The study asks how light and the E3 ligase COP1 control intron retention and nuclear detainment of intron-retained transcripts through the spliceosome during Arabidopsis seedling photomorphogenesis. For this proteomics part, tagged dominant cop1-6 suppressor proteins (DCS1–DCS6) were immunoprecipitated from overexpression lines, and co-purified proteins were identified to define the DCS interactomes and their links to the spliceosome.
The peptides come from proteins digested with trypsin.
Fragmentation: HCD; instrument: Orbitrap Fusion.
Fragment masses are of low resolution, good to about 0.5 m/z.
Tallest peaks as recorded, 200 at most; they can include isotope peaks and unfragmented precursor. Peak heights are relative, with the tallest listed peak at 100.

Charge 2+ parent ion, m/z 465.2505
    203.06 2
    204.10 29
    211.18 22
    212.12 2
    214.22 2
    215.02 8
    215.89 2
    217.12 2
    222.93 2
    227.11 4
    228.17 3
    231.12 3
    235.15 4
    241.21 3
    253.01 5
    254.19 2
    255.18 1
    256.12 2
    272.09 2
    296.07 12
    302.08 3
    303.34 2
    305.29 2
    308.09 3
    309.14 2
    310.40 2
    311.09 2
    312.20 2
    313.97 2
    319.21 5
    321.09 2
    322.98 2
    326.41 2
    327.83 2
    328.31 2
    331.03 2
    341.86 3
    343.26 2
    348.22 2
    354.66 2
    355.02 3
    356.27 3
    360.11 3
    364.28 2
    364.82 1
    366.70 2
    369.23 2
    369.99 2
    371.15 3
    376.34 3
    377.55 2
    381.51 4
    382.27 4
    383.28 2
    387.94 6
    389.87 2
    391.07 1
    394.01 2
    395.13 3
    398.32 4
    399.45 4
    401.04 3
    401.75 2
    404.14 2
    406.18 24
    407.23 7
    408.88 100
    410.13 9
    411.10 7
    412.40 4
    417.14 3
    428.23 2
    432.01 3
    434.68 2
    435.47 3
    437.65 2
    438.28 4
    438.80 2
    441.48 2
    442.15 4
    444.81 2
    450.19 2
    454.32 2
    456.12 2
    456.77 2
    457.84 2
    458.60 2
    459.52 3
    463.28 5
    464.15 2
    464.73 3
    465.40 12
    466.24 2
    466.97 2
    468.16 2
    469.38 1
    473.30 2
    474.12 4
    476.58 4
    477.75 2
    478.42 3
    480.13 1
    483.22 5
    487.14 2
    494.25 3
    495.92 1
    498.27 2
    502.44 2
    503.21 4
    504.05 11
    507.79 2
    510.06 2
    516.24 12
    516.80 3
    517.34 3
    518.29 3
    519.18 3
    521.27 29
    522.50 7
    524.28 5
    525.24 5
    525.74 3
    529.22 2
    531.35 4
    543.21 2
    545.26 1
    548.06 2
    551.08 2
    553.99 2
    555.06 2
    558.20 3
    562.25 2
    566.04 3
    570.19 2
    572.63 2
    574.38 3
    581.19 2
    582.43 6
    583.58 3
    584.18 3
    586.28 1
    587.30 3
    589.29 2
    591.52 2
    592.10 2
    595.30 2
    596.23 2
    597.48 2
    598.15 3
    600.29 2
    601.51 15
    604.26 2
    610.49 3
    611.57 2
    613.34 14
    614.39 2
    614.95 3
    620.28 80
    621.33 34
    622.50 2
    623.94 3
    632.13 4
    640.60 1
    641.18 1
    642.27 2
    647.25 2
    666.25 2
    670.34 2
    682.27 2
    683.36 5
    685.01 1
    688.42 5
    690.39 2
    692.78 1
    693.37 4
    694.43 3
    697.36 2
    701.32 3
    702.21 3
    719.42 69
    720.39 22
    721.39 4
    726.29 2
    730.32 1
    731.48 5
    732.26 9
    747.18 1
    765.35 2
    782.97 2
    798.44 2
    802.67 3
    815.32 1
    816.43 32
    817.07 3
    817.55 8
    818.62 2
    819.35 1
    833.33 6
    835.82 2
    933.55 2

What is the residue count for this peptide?
It contains 9 residues.

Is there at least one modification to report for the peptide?
Nope.

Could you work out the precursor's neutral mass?
928.486 Da, from (m/z − 1.00728) × 2.

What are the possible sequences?
LPVVDSDGK
Match confidence: 0.99

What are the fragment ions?
y8++ (408.88), y6 (620.28), y7 (719.42), y6 M+1 (621.33), y8 (816.43), y5 (521.27), y2 (204.10), y4 (406.18), y7 M+1 (720.39), b2 (211.18), y4 M+1 (407.23), y3 (319.21), b5 (524.28), y5-H2O (503.21), y7-H2O (701.32), b8-H2O (765.35)